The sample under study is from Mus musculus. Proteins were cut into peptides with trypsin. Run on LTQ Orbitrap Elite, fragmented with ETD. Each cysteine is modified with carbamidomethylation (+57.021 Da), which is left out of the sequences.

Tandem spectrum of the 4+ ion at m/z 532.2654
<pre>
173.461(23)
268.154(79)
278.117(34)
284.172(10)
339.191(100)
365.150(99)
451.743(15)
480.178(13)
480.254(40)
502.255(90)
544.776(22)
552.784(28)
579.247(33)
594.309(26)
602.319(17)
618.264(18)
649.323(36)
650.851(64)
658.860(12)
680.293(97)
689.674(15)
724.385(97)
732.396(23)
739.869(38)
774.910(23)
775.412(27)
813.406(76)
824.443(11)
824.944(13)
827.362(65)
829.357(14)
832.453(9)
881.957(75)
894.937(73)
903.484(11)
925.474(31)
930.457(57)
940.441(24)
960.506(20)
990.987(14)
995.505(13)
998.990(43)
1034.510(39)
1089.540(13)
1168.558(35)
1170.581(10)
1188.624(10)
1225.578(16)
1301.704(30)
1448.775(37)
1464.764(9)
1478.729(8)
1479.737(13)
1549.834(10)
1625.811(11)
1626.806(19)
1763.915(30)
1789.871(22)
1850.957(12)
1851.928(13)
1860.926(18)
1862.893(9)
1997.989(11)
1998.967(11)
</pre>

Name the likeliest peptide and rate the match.
EMSDVTFLVEGRPFYAHK
Probability correct: 0.99

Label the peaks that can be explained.
339.19 z3, 365.15 c3, 680.29 c6, 724.39 z12^2, 502.26 z4, 268.15 z2, 813.41 c14^2, 881.96 z15^2, 894.94 c15^2, 827.36 c7, 650.85 z11^2, 930.46 c16^2, 998.99 c17^2, 480.25 z8^2, 739.87 c13^2, 1448.78 z12+H, 649.32 z5, 1168.56 c10, 278.12 c2, 579.25 c5, 925.47 z16^2, 1301.70 z11+H, 1763.92 z15+H, 775.41 z13^2 iso1, 594.31 z10^2, 940.44 c8, 774.91 z13^2, 544.78 z9^2, 960.51 z8+H, 1626.81 c14 iso1, 1225.58 c11, 451.74 z7^2, 990.99 z17^2, 480.18 c4, 1479.74 c13 iso1, 824.94 z14^2 iso1, 1850.96 z16+H, 1625.81 c14, 903.48 z7+H, 824.44 z14^2, 1188.62 z10+H, 284.17 y2, 1478.73 c13